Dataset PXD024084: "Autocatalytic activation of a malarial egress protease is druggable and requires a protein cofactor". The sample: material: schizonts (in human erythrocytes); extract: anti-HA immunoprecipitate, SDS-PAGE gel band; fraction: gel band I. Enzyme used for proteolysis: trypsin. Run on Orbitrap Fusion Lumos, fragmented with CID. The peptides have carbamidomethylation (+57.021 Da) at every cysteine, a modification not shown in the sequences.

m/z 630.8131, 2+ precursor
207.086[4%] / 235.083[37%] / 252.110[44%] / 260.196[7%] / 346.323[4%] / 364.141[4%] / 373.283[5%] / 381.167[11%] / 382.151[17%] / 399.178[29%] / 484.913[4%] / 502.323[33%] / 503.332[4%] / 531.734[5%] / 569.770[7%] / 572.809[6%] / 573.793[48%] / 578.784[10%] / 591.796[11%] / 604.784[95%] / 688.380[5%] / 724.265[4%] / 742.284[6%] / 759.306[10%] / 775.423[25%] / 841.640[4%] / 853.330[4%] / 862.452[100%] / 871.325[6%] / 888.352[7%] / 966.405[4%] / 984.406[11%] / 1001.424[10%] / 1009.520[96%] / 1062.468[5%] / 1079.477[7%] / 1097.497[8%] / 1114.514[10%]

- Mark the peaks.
  260.196 y2 +IK | 373.283 y3 +L | 502.323 y4 +E | 688.380 y6 +AD | 775.423 y7 +S | 862.452 y8 +S | 1009.520 y9 +F | 573.793 y10++ +H | 252.110 b2 +NH | 399.178 b3 +F | 759.306 b7 | 888.352 b8 +E | 1001.424 b9 +L | 1114.514 b10 +I | 235.083 b2-NH3 | 381.167 b3-H2O | 382.151 b3-NH3 | 742.284 b7-NH3 | 871.325 b8-NH3 | 984.406 b9-NH3 | 1097.497 b10-NH3

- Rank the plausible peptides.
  {"NHFSSADELIK": "99%"}

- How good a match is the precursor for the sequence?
  With a calculated m/z of 630.8146, the error comes to -2.4 ppm.

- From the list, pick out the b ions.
  b2, b3, b7, b8, b9 and b10.